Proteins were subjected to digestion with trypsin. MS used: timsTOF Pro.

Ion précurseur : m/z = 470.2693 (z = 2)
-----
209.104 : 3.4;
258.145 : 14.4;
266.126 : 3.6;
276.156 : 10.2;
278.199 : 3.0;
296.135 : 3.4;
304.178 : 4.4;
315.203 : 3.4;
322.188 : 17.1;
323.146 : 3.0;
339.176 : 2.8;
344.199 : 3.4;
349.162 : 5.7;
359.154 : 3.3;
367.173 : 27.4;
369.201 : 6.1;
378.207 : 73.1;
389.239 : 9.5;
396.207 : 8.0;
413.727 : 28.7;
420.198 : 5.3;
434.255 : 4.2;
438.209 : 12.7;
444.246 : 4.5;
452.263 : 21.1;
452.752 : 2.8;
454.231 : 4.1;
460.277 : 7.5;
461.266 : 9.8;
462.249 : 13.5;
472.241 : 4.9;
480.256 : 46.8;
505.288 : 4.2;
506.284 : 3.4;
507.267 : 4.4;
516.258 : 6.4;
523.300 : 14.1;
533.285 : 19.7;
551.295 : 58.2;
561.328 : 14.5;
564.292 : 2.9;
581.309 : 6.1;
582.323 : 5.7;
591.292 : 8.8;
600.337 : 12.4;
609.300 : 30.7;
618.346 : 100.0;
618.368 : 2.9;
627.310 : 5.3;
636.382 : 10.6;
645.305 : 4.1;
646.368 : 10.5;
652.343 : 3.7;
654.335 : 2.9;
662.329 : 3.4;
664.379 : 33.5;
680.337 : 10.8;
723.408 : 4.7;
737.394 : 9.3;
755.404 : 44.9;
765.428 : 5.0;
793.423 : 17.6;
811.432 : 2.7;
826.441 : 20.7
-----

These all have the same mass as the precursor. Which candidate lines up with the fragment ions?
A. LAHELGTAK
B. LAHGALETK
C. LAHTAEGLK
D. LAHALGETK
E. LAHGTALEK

The answer is LAHGTALEK, option E. Totals of matched b and y ions: 7 for A, 8 for B, 8 for C, 7 for D and 14 for E.

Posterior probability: 99%
Annotation: 209.10 int. AH, 258.15 y2-H2O, 266.13 int. AHG, 276.16 y2, 296.14 int. HGT, 304.18 b3-H2O, 322.19 b3, 367.17 int. AHGT, 369.20 y7-H2O^2, 378.21 y7^2, 389.24 y3, 413.73 y8^2, 452.26 a5, 460.28 y4, 461.27 precursor-H2O^2, 462.25 b5-H2O, 480.26 b5, 523.30 a6, 533.29 b6-H2O, 551.30 b6, 561.33 y5, 600.34 y6-H2O, 618.35 y6, 636.38 a7, 646.37 b7-H2O, 664.38 b7, 737.39 y7-H2O, 755.40 y7, 765.43 a8, 793.42 b8, 826.44 y8